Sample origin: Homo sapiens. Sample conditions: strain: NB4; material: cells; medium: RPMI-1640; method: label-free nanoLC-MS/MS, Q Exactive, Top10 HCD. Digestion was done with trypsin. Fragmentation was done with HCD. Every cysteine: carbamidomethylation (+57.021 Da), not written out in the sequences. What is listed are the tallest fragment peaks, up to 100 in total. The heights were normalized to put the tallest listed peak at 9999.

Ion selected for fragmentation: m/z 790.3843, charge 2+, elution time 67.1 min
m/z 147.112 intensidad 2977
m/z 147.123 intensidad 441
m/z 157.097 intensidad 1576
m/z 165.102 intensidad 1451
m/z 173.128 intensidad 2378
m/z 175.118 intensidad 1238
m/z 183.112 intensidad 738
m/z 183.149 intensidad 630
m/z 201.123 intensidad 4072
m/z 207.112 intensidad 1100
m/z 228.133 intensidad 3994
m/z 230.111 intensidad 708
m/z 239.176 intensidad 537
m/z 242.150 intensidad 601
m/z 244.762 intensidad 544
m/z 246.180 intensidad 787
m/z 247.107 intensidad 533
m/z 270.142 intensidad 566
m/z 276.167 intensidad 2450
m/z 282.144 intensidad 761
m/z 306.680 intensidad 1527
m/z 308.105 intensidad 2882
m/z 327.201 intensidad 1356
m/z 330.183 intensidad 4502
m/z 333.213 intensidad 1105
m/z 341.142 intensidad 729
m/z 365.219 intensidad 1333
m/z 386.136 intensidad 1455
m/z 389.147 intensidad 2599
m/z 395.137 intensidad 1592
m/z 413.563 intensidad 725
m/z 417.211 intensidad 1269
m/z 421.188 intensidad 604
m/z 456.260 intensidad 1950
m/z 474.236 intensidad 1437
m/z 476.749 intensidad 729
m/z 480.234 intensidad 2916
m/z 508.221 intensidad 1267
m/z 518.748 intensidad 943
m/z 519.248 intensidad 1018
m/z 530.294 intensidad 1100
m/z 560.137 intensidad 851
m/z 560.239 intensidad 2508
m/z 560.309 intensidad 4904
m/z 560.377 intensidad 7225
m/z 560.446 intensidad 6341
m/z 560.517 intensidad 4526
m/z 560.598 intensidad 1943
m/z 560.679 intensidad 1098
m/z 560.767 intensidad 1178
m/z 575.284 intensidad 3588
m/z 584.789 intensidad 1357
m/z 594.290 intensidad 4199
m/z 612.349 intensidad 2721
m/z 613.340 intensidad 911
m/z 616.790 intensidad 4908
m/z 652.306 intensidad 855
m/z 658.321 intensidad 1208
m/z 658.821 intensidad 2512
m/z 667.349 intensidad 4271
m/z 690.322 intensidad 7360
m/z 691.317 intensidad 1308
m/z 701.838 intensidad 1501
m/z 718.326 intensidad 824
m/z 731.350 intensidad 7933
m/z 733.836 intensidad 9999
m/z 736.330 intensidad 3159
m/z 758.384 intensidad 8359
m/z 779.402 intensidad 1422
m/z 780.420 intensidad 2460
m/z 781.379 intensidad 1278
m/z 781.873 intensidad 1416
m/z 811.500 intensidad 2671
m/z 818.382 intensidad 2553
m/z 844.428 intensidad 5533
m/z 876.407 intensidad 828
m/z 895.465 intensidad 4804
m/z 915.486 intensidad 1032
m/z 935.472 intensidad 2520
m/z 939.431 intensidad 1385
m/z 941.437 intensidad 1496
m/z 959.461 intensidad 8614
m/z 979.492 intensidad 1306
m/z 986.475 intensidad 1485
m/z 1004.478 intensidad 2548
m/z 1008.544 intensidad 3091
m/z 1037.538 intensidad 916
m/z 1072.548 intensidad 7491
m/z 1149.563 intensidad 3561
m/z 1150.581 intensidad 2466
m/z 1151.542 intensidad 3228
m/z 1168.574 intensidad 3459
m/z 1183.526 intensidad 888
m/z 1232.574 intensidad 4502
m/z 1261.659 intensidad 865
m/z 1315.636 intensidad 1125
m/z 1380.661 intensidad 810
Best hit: ISFCLDIHNM[Oxidation]SVK
How sure: 0.99
Mods: oxidation on M10
Bonds covered: 11 of 12
From protein: 26S proteasome non-ATPase regulatory subunit 3 (PSMD3, O43242)
Residues: 480-492
Organism: Homo sapiens
Peak labels: y1 = 147.112, y2 = 246.180, y3 = 333.213, y5 = 594.290, y6 = 731.350, y7 = 844.428, y8 = 959.461, y8++ = 480.234, y9 = 1072.548, y10 = 1232.574, y10++ = 616.790, y11++ = 690.322, y12++ = 733.836, b2 = 201.123, b4 = 508.221, b6 = 736.330, b8 = 986.475, y5-CH4SO = 530.294, y6-CH4SO = 667.349, y8-CH4SO = 895.465, y9-CH4SO = 1008.544, y10-CH4SO = 1168.574, y10-CH4SO++ = 584.789, y11-CH4SO = 1315.636, y11-CH4SO++ = 658.321, y12-CH4SO++ = 701.838, b2-H2O = 183.112, b3-H2O = 330.183, b6-H2O = 718.326, a2 = 173.128, prec-CH4SO++ = 758.384, prec-H2O++ = 781.379, prec-NH3++ = 781.873, int(CLD) = 389.147, int(SFC) = 395.137, int(FCL) = 421.188